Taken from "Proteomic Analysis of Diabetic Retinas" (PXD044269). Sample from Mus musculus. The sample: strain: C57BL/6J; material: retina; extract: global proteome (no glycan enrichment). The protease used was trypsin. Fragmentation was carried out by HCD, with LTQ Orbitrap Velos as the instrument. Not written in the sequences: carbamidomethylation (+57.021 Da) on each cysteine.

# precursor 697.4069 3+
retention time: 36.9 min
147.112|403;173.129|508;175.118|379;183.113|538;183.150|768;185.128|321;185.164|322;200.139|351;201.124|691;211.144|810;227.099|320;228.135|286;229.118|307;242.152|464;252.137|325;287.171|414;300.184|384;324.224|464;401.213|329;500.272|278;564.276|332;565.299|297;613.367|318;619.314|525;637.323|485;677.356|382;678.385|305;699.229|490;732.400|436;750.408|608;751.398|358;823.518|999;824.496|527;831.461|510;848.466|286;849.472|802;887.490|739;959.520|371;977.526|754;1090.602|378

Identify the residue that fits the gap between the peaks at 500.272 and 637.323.
Observed difference: 137.051. Matching residue: histidine (H). Residue mass: 137.059.

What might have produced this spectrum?
#1 EVLASHLVQLIPILVNGM[+15.9949]K (secure, 99%)

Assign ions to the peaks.
147.112: y1+ +K
564.276: y5+
677.356: y6+ +L
887.490: y8+ +PI
229.118: b2+ +EV
500.272: b5+ +LAS
637.323: b6+ +H
750.408: b7+ +L
849.472: b8+ +V
977.526: b9+ +Q
1090.602: b10+ +L
401.213: y4-CH4SO+
619.314: b6-H2O+
732.400: b7-H2O+
831.461: b8-H2O+
959.520: b9-H2O+
201.124: a2+
185.128: int LA
211.144: int IP
324.224: int LIP

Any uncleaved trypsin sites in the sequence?
No.

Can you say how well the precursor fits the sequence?
Theory gives m/z 697.4063; the error is then +0.9 ppm.